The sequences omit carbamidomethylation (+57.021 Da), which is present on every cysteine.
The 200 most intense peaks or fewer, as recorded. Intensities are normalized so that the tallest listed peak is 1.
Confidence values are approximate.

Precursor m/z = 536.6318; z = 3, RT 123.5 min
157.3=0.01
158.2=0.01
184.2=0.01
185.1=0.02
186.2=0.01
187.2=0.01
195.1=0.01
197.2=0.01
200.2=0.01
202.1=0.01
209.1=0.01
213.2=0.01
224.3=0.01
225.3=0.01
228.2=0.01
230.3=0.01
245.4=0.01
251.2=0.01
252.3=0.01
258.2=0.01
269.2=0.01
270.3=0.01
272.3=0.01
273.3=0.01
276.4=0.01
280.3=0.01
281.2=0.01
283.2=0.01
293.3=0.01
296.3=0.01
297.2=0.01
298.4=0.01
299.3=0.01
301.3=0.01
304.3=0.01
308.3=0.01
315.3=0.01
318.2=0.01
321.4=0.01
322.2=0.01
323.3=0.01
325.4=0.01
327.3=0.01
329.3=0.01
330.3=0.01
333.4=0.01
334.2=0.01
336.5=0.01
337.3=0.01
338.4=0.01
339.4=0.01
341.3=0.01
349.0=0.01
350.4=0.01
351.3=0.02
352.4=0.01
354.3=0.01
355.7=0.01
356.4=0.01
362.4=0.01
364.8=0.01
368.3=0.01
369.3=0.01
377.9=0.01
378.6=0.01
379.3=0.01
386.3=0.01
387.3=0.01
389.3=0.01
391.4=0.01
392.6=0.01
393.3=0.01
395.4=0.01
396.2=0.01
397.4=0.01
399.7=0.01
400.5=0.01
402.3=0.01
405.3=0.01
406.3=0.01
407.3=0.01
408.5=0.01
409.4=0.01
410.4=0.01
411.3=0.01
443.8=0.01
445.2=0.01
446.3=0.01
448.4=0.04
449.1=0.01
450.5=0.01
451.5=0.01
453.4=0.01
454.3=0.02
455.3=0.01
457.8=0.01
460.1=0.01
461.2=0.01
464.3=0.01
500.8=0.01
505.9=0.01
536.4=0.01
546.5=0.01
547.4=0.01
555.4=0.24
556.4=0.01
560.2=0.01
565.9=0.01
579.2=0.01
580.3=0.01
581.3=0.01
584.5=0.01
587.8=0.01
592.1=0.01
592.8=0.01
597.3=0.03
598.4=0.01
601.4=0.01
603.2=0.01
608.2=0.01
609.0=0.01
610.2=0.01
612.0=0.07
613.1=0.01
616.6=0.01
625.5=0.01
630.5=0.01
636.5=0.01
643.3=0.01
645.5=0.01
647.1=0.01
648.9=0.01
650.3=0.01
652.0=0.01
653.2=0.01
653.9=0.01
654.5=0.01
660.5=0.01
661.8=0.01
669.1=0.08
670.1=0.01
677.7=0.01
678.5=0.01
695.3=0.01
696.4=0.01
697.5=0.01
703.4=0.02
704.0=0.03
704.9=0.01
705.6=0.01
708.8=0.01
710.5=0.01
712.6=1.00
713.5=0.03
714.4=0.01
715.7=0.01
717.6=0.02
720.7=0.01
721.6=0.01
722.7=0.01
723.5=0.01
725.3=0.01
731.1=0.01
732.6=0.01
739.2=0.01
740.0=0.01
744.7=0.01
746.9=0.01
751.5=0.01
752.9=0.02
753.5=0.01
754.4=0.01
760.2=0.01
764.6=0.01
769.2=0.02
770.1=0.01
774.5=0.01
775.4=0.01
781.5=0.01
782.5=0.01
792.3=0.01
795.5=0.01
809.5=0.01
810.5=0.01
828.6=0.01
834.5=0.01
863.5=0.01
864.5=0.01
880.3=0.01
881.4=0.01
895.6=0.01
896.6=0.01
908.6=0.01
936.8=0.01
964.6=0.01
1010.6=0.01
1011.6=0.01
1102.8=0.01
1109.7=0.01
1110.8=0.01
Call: ALSNIVDNAIHALEK
Confidence in the match: very high, 99%
Modified residues: none
Chemical formula: C70H118N20O23
Theoretical neutral mass: 1606.8679 Da
Error: +3.5 ppm
Explained intensity: 70%
Backbone bonds with an ion: 7 of 14
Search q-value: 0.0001
Protein: histidine kinase (B9G79_00935, A0A1Z3N440)
Residues: 402-416
Taxon: Bdellovibrio bacteriovorus
Neutral mass: 1606.874 Da
Order not shown by the fragments: V6-D7, N8-I10, H11-K15
Annotation: 712.6 y13^2+ | 555.4 y10^2+ | 669.1 y12^2+ | 612.0 y11^2+ | 448.4 y8^2+ | 597.3 y5 | 185.1 b2 | 769.2 y14^2+

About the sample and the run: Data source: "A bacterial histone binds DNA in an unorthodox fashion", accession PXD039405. Sample conditions: organism: Bdellovibrio bacteriovorus; material: cells; extract: sucrose gradient top fraction (soluble cytosolic proteins); method: LTQ Orbitrap Velos, CID, 120 min stepped gradient. The enzyme used for digestion was trypsin. Fragmentation was carried out by CID. Expect fragment mass errors of up to 0.5 m/z.